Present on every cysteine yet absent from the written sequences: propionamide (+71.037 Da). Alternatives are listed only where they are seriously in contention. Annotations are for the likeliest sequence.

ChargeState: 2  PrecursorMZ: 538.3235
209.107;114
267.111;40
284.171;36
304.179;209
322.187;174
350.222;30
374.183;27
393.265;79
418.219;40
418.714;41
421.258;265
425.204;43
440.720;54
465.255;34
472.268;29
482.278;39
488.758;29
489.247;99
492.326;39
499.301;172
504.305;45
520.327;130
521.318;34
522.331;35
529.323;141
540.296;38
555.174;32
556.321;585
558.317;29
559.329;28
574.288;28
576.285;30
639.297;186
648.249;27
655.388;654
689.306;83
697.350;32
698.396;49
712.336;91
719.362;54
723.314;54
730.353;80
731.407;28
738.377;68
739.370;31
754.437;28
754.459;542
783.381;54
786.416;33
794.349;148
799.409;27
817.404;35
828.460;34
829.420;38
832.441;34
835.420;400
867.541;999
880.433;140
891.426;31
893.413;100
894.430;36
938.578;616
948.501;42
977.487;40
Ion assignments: 499.301 (y5), 556.321 (y6 +G), 655.388 (y7 +V), 754.459 (y8 +V), 867.541 (y9 +L), 938.578 (y10 +A), 209.107 (b2 +HA), 322.187 (b3 +L), 421.258 (b4 +V), 520.327 (b5 +V), 482.278 (y5-NH3), 304.179 (b3-H2O), 559.329 (b6-H2O), 529.323 (p-H2O++)
Matches:
- HALVVGPGLGR | 99%
Elemental formula: C48H82N16O12 | Explained intensity: 62% | Bonds covered: 6 of 10 | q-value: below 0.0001 | Taxon: Homo sapiens | Observed mass: 1074.632 Da | Termini: one end was not made by the enzyme | Residues whose order the peaks leave open: P7-R11

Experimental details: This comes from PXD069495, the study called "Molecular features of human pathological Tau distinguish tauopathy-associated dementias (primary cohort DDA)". The sample under study is from Homo sapiens. Cortex homogenised, sarkosyl-insoluble fraction isolated by ultracentrifugation, FASP trypsin digestion with acrylamide alkylation, C18 desalting; nanoElute C18 90 min gradient on timsTOF Pro in DDA-PASEF mode. Experimental condition: material: cerebral cortex; clinical group: chronic traumatic encephalopathy; extract: sarkosyl-insoluble fraction. Proteins were subjected to digestion with trypsin. MS used: timsTOF Pro.